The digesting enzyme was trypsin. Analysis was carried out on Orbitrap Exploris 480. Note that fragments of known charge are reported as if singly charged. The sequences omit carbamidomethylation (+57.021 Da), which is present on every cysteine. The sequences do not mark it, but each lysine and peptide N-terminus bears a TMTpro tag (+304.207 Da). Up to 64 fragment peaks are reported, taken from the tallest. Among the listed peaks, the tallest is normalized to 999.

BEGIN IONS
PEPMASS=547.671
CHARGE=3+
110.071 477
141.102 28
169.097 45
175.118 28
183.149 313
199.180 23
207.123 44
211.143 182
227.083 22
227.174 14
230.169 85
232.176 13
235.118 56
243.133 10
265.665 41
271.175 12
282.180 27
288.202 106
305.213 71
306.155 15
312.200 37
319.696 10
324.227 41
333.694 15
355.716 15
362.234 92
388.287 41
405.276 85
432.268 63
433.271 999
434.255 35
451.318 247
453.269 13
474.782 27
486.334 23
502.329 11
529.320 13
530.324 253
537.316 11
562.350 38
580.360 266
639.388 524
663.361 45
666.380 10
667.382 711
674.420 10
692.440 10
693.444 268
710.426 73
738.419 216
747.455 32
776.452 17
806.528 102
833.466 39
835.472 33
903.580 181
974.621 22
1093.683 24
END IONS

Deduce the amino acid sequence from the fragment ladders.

Precursor at m/z 547.671 and 3+, hence neutral mass 1639.991 Da.

Here is the y series, read from the C-terminus and starting from water plus a proton (19.018):
y1 451.318: +432.300 = K(+304.21)
y2 580.360: +129.042 = E
y3 693.444: +113.084 = L/I
y4 806.528: +113.084 = L/I
y5 903.580: +97.052 = P
y6 974.621: +71.041 = A
Final y -> MH+: 666.38 = residues left unassigned

b fragments, read from the N-terminus, starting with one proton (1.007):
b1 362.234: +361.227 = G with the terminal +304.21
b2 433.271: +71.037 = A
b3 530.324: +97.053 = P
b4 667.382: +137.058 = H
b5 738.419: +71.037 = A
b6 835.472: +97.053 = P

GAPHAPLLEK is the matched peptide, and its calculated mass is 1639.991 Da. The steps do not tell L from I, so the letters chosen there are not shown by the ladders.

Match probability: 0.99
Fragment assignments: 451.318 -> y1, 580.360 -> y2, 693.444 -> y3, 806.528 -> y4, 903.580 -> y5, 974.621 -> y6, 362.234 -> b1, 433.271 -> b2, 530.324 -> b3, 667.382 -> b4, 738.419 -> b5, 835.472 -> b6, 474.782 -> b7++, 562.350 -> y2-H2O, 405.276 -> a2, 502.329 -> a3, 639.388 -> a4, 710.426 -> a5, 141.102 -> internal AP-CO, 169.097 -> internal AP, 183.149 -> internal PL-CO, 199.180 -> internal LL-CO, 207.123 -> internal PH-CO, 211.143 -> internal PL, 227.174 -> internal LL, 235.118 -> internal PH, 243.133 -> internal LE, 282.180 -> internal APL, 306.155 -> internal APH, 324.227 -> internal PLL, 453.269 -> internal PLLE, 110.071 -> imm. H, 305.213 -> whole tag